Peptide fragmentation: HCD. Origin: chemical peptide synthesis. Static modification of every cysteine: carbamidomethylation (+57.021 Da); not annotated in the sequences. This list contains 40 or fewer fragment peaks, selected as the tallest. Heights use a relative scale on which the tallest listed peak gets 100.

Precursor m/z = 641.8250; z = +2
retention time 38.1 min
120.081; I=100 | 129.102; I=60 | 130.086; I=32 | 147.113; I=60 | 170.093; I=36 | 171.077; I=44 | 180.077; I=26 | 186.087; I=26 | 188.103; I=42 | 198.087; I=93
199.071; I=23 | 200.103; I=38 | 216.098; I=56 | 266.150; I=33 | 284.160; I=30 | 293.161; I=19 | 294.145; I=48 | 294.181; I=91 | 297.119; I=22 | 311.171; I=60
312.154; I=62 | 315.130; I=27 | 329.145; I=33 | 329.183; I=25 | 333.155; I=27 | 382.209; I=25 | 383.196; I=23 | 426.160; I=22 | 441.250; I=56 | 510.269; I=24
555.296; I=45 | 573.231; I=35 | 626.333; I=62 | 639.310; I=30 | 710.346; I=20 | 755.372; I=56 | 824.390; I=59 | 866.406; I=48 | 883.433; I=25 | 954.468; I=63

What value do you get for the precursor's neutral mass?
1281.635 Da, obtained as 2 × (m/z − 1.00728).

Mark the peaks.
y_1 +K 147.113; y_2 +F 294.181; y_3 +F 441.250; y_4 +N 555.296; y_5 +A 626.333; y_6 +E 755.372; y_7 +Q 883.433; y_8 +A 954.468; b_2 +QS 216.098; b_3 +I 329.183; y_1-H2O 129.102; y_1-NH3 130.086; y_7-NH3 866.406; b_2-H2O 198.087; b_2-NH3 199.071; b_3-H2O 311.171; b_3-NH3 312.154; b_4-H2O 382.209; b_4-NH3 383.196; b_5-H2O 510.269; b_6-H2O 639.310; b_7-H2O 710.346; b_8-H2O 824.390; a_2 188.103; AN internal 186.087; AQ internal 200.103; EAN-H2O internal 297.119; EAN internal 315.130; AQE internal 329.145; ANF internal 333.155; imm(F) 120.081

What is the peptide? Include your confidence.
QSIAQEANFFK
Estimated confidence: firm

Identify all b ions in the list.
b2 and b3.

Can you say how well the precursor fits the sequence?
Calculated m/z: 641.8250; error: +0.1 ppm.

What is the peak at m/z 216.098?
Ion: b_2. m/z: 216.098. Corresponds to the first 2 residues (QS), charge 1+.